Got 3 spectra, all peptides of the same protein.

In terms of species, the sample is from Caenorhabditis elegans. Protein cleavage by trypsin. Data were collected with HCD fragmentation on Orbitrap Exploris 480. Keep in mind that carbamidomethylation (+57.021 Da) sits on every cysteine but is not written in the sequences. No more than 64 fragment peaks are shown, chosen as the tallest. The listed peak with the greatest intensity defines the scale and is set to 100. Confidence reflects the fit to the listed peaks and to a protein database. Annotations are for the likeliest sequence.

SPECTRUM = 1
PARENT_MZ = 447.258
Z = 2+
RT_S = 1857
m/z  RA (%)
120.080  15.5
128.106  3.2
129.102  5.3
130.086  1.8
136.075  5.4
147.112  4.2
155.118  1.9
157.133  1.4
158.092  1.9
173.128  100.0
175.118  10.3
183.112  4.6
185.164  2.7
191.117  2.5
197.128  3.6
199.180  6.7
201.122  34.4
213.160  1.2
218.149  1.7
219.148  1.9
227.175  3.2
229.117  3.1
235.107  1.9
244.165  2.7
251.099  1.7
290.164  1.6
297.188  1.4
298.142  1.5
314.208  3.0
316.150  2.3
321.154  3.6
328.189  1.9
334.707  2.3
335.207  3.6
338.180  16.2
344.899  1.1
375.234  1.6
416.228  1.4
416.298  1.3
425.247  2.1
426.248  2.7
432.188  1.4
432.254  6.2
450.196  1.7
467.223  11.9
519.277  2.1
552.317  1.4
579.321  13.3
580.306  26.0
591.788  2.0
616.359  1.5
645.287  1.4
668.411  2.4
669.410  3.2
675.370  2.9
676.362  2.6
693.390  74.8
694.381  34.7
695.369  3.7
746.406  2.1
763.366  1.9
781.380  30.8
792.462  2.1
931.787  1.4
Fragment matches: y1 = 175.118 | y2 = 338.180 | y3 = 467.223 | y4 = 580.306 | y5 = 693.390 | y6 = 792.462 | b2 = 201.122 | b3 = 314.208 | y1-NH3 = 158.092 | y2-NH3 = 321.154 | y3-NH3 = 450.196 | y5-NH3 = 676.362 | b2-H2O = 183.112 | a2 = 173.128 | internal-VL-CO = 185.164 | internal-LI-CO = 199.180 | internal-VL = 213.160 | internal-LI = 227.175 | internal-LIEY = 519.277 | Imm-Y = 136.075
Suggested sequence: TVLIEYR (confident)

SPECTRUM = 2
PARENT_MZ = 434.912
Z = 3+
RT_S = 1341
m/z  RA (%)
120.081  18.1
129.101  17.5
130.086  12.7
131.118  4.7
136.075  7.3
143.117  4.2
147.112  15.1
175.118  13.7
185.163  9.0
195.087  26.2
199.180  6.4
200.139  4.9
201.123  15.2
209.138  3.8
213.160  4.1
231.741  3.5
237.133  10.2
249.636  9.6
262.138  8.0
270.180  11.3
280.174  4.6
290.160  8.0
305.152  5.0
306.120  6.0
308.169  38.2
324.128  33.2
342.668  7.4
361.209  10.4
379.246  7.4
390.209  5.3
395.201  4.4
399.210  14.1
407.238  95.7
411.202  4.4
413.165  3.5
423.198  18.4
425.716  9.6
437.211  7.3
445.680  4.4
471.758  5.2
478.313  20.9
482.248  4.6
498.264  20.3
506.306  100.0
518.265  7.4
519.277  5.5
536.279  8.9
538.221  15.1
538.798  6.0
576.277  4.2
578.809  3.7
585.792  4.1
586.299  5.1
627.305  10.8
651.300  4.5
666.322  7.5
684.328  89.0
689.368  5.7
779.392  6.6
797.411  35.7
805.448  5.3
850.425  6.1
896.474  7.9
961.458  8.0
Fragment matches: y1 = 147.112 | y2 = 262.138 | y3 = 361.209 | y4 = 498.264 | y4++ = 249.636 | y5 = 627.305 | y6 = 684.328 | y6++ = 342.668 | y7 = 797.411 | y7++ = 399.210 | y8 = 896.474 | b2 = 195.087 | b3 = 308.169 | b4 = 407.238 | b5 = 506.306 | b8 = 805.448 | b9++ = 471.758 | b11++ = 578.809 | y1-H2O = 129.101 | y1-NH3 = 130.086 | y5-H2O++ = 305.152 | y6-H2O = 666.322 | y7-H2O++ = 390.209 | b3-H2O = 290.160 | a3 = 280.174 | a4 = 379.246 | a5 = 478.313 | internal-IV-CO = 185.163 | internal-HV-CO = 209.138 | internal-IV = 213.160 | internal-HV = 237.133 | internal-GIV = 270.180 | internal-GEH-H2O = 306.120 | internal-GEH = 324.128 | internal-GEHV = 423.198 | internal-IGEH = 437.211
Suggested sequence: HGIVVIGEHVDK (confident)

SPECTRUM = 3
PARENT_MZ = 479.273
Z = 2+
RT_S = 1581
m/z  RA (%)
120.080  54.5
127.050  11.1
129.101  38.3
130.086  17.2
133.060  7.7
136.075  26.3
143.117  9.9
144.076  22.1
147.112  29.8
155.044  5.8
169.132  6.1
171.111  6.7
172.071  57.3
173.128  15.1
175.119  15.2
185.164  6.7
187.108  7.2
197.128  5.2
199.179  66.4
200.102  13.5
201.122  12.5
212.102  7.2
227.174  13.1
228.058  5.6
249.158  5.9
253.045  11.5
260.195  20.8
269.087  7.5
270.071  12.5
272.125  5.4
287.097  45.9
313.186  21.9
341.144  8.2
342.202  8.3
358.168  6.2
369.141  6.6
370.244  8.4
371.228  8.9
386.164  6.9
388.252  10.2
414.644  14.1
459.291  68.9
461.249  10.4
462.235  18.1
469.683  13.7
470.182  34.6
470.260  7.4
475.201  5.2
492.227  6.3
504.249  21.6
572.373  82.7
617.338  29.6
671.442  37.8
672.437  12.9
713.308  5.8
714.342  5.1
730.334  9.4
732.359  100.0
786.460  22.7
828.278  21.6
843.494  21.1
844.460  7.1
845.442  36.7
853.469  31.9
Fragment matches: y1 = 147.112 | y2 = 260.195 | y3 = 388.252 | y4 = 459.291 | y5 = 572.373 | y6 = 671.442 | y7 = 786.460 | y8 = 843.494 | b2 = 172.071 | b3 = 287.097 | b4 = 386.164 | y1-H2O = 129.101 | y1-NH3 = 130.086 | y3-H2O = 370.244 | y3-NH3 = 371.228 | b2-NH3 = 155.044 | b3-H2O = 269.087 | b3-NH3 = 270.071 | b4-NH3 = 369.141 | a2 = 144.076 | a4 = 358.168 | precursor-H2O++ = 470.260 | internal-GDV = 272.125 | internal-IAQ = 313.186
Suggested sequence: NGDVIAQIK (confident)

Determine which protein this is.
DUF1308 domain-containing protein (CELE_F33G12.3, Q19987).

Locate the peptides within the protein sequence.
TVLIEYR (121-127), NGDVIAQIK (132-140), HGIVVIGEHVDK (173-184).

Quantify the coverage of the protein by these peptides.
The peptides include 28 of the 403 residues of the protein (7%).